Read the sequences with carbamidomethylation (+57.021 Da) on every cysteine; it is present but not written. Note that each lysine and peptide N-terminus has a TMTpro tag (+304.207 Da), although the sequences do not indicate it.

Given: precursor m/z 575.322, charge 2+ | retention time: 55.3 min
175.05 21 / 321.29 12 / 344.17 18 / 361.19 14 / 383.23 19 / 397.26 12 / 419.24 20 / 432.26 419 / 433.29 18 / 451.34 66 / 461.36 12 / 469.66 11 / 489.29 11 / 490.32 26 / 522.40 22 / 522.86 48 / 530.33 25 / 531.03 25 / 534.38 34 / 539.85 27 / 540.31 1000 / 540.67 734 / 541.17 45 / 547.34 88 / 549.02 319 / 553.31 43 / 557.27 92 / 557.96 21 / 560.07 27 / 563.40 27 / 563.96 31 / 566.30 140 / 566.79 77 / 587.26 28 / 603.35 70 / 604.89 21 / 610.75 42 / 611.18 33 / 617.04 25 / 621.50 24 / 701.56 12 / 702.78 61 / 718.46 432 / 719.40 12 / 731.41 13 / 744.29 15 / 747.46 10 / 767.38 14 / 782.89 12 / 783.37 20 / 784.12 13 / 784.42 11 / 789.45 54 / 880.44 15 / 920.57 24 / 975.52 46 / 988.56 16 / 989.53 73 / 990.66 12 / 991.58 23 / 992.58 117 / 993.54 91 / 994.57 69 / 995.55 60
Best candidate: NAIDAWR [almost certain]
PTMs: only the fixed ones
Chemical formula: C45[13C]7H81N13[15N]2O14
Explained intensity: 27%
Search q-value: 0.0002
Source protein: Phosphate-binding protein (KY5_3809, A0A291QBG6)
Position in protein: 67-73
Species: Streptomyces formicae
Measured neutral mass: 1148.629 Da
Fragment annotation:
175.05	y1
361.19	y2
432.26	y3
433.29	y3+i
490.32	b2
530.33	y4-NH3
547.34	y4
566.30	p-H2O^2
603.35	b3
718.46	b4
719.40	b4+i
789.45	b5
975.52	b6

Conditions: The sample is from Streptomyces formicae. Conditions of this sample: material: whole-cell biomass; medium: SFM agar; time: 5 days growth. Proteolysis: trypsin. The measurements used Orbitrap Eclipse as the mass spectrometer and CID for fragmentation. Fragment m/z values are accurate only to about 0.5.